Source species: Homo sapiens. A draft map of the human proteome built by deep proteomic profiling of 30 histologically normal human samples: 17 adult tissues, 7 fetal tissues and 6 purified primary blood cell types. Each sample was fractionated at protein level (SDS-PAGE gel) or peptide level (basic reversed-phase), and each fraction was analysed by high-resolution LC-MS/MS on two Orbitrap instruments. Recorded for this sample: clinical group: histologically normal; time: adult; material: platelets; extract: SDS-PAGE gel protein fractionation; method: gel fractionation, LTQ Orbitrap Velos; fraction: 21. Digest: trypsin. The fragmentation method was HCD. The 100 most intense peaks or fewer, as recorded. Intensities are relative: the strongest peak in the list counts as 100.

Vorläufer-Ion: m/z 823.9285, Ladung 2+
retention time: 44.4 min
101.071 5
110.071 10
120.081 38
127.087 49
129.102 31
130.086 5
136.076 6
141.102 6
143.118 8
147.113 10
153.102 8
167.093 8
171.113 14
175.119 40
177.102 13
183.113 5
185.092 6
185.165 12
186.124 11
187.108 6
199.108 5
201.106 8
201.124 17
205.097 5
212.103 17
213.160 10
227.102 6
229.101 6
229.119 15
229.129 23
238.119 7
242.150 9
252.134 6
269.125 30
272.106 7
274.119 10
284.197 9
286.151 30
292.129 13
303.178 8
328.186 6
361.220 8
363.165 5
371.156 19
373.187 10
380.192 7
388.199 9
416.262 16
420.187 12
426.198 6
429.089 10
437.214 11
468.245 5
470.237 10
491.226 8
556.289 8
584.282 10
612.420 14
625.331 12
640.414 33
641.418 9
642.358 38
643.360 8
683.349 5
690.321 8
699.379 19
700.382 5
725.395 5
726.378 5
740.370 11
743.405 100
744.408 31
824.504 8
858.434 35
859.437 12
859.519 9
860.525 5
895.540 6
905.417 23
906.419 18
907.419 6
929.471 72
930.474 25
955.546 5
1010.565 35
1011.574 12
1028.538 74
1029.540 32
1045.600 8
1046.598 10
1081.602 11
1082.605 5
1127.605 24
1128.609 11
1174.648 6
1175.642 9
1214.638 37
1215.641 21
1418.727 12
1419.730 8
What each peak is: 101.07 (imm(Q)), 120.08 (imm(F)), 143.12 (internal VA-CO), 171.11 (internal VA), 175.12 (y1+), 177.10 (internal GF-CO), 186.12 (internal KG), 187.11 (internal SV), 199.11 (internal TP), 205.10 (internal GF), 212.10 (b2-NH3+), 227.10 (internal PE), 229.13 (b2+), 242.15 (internal LQ), 269.13 (b3-NH3+), 274.12 (internal GFS-H2O), 286.15 (b3+), 292.13 (internal GFS), 303.18 (y2+), 416.26 (y3+), 468.25 (internal PELQ), 625.33 (y5-NH3+), 642.36 (y5+), 643.36 (y5+ isotope), 725.40 (y6-H2O+), 726.38 (y6-NH3+), 743.41 (y6+), 744.41 (y6+ isotope), 858.43 (y7+), 859.44 (y7+ isotope), 929.47 (y8+), 930.47 (y8+ isotope), 1028.54 (y9+), 1029.54 (y9+ isotope), 1127.61 (y10+), 1128.61 (y10+ isotope), 1214.64 (y11+), 1215.64 (y11+ isotope), 1418.73 (y13+), 1419.73 (y13+ isotope)
Call: [Carbamyl]-GKGFSVVADTPELQR 99%
Protein: LIM and SH3 domain protein 1 (LASP1, Q14847) | Location: 95-109 | Order not shown by the fragments: G1-K2, P11-E12